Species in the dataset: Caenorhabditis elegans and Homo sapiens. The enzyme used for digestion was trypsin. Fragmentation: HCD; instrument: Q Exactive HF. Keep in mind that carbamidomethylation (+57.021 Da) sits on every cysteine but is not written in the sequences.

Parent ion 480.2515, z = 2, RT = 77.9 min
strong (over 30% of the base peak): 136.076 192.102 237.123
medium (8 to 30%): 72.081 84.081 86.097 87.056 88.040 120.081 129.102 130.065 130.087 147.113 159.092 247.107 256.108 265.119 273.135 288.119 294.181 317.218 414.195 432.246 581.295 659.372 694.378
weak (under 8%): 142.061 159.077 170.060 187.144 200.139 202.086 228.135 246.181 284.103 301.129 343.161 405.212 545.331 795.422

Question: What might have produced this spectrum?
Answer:
1) NWNIDAVK [almost certain, 99%]

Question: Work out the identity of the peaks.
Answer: y1 +K at 147.113; y2 +V at 246.181; y3 +A at 317.218; y4 +D at 432.246; y5 +I at 545.331; y6 +N at 659.372; b2 +NW at 301.129; y1-H2O at 129.102; y1-NH3 at 130.087; b2-NH3 at 284.103; a1 at 87.056; a2 at 273.135; internal NID at 343.161; internal NIDA at 414.195; imm(V) at 72.081; imm(K-NH3) at 84.081; imm(L/I) at 86.097; imm(D) at 88.040; imm(W) at 159.092

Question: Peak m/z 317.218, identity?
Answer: m/z 317.218: y3, the last 3 residues (AVK), charge 1+.

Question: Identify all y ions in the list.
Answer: y1, y2, y3, y4, y5 and y6.

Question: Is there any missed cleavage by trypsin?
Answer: No missed cleavages.